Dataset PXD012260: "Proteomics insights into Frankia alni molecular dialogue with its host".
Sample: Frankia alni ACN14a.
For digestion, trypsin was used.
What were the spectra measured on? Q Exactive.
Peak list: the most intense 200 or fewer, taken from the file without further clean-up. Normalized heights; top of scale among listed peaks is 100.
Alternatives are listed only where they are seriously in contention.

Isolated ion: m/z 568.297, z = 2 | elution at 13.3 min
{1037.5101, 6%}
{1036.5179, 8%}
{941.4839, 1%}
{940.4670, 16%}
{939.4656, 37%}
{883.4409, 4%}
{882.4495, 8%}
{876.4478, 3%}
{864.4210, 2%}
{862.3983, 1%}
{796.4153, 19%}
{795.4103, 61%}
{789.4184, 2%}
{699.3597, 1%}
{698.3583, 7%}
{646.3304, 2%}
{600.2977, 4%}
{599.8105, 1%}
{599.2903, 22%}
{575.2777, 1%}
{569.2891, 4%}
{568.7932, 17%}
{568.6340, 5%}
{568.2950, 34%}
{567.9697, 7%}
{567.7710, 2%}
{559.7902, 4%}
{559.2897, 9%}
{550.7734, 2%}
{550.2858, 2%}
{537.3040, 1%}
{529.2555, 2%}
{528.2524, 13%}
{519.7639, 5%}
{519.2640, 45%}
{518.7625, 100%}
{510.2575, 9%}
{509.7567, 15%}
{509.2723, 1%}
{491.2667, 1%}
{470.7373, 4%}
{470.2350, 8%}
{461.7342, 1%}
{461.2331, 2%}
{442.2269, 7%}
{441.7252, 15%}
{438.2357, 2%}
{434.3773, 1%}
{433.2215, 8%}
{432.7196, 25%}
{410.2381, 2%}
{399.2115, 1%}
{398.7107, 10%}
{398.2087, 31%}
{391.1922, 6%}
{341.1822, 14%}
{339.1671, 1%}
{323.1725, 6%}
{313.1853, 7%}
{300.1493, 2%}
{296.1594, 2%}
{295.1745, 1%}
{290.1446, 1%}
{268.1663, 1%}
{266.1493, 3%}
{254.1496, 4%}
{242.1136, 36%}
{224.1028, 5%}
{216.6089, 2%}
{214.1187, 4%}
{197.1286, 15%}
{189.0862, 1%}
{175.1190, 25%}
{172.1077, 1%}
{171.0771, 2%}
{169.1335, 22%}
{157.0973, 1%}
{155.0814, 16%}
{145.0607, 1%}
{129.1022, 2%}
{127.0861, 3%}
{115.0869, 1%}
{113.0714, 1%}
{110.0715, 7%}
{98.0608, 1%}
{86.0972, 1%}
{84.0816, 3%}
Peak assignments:
175.1190  y(1) +R
290.1446  y(2) +D
391.1922  y(3) +T
528.2524  y(4) +H
599.2903  y(5) +A
300.1493  y(5)^2
698.3583  y(6) +V
795.4103  y(7) +P
398.2087  y(7)^2
882.4495  y(8) +S
441.7252  y(8)^2
939.4656  y(9) +G
470.2350  y(9)^2
1036.5179  y(10) +P
518.7625  y(10)^2
197.1286  b(2) +VP
254.1496  b(3) +G
341.1822  b(4) +S
438.2357  b(5) +P
537.3040  b(6) +V
432.7196  y(8)-H2O^2
461.2331  y(9)-H2O^2
509.7567  y(10)-H2O^2
323.1725  b(4)-H2O
169.1335  a(2)
313.1853  a(4)
410.2381  a(5)
559.2897  precursor-H2O^2
568.2950  precursor^2
127.0861  int(PG-CO)
145.0607  int(GS)
155.0814  int(PG)
224.1028  int(PGS-H2O)
242.1136  int(PGS)
268.1663  int(PVA)
339.1671  int(PGSP)
509.2723  int(PGSPVA)
110.0715  immonium H
398.7107  y(7)^2 M+1
399.2115  y(7)^2 M+2
433.2215  y(8)-H2O^2 M+1
442.2269  y(8)^2 M+1
461.7342  y(9)-H2O^2 M+1
470.7373  y(9)^2 M+1
510.2575  y(10)-H2O^2 M+1
519.2640  y(10)^2 M+1
519.7639  y(10)^2 M+2
529.2555  y(4) M+1
559.7902  precursor-H2O^2 M+1
568.7932  precursor^2 M+1
600.2977  y(5) M+1
699.3597  y(6) M+1
796.4153  y(7) M+1
940.4670  y(9) M+1
Candidates:
1) VPGSPVAHTDR - 0.99
Backbone bonds with an ion: 10 of 10 | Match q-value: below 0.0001 | Protein's organism: Frankia alni | Measured neutral mass: 1134.579 Da | Residues the ladder does not order: none